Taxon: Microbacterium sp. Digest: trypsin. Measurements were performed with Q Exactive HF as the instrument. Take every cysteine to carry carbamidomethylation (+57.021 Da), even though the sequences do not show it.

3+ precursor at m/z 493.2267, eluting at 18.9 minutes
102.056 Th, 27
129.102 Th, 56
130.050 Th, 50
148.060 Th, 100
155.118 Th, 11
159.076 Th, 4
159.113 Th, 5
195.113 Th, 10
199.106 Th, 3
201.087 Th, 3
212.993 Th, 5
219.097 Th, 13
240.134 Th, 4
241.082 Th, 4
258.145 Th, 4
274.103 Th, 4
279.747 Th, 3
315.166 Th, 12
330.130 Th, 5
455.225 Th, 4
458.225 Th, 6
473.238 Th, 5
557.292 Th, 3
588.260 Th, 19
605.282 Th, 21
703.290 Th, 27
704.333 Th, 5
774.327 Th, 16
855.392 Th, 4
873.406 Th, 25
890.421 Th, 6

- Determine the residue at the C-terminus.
  E, glutamate.

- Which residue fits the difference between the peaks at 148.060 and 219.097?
  The gap equals 71.037 and corresponds to alanine (A), which has a residue mass of 71.037.

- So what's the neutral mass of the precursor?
  Take the m/z, subtract 1.00728, multiply what remains by 3, and you get 1476.658 Da.

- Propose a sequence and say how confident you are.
  - KADSADDAVKEEAE, 99%

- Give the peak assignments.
  148.06: y1
219.10: y2
605.28: y5
704.33: y6
890.42: y8
315.17: b3
473.24: b5
588.26: b6
703.29: b7
774.33: b8
873.41: b9
130.05: y1-18
201.09: y2-18
330.13: y3-18
455.23: b5-18
855.39: b9-18
159.08: internal-SA
240.13: internal-KE-18
258.15: internal-KE
274.10: internal-ADS
458.23: internal-KEEA
102.06: imm(E)

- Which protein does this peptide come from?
  Large ribosomal subunit protein uL29 (rpmC, A0A4Y4B184, Microbacterium maritypicum), residues 92 to 105.

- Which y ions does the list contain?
  y1, y2, y5, y6 and y8.